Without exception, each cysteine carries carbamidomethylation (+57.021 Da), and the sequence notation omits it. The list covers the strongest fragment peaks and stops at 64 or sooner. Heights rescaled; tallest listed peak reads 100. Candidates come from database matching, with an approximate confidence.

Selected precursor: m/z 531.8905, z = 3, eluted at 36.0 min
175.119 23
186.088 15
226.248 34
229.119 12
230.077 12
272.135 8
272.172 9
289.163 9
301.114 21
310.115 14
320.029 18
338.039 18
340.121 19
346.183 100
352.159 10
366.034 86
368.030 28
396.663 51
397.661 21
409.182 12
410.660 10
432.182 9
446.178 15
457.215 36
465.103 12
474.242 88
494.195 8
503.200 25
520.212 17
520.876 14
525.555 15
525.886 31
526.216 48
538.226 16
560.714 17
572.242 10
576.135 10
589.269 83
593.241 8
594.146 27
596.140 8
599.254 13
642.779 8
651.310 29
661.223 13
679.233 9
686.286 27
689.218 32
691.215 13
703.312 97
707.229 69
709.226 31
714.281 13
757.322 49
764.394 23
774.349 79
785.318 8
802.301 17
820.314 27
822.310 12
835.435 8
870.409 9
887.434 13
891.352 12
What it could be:
* TVEGRCAVGDY[+79.9663]MR (likely)
Precursor neutral mass: 1592.650 Da
What each peak is: y1+ at 175.119, y6+ at 820.314, y6++ at 410.660, y7+ at 891.352, y7++ at 446.178, b6+ at 703.312, b6++ at 352.159, b7+ at 774.349, y6-H2O+ at 802.301, b6-NH3+ at 686.286, b7-NH3+ at 757.322, b9-NH3++ at 457.215, precursor-H2O+++ at 525.886, precursor-NH3+++ at 526.216

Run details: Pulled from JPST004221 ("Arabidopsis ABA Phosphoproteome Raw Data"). The sample was obtained from Arabidopsis thaliana. Conditions of this sample: strain: Col-0; genotype: wild type; material: root; treatment: abscisic acid (ABA); dose: 50 µM; time: 0 min; extract: phosphopeptide enrichment (HAMMOC). Proteolysis was carried out with trypsin. Instrument used: Q Exactive. Fragmentation used: HCD.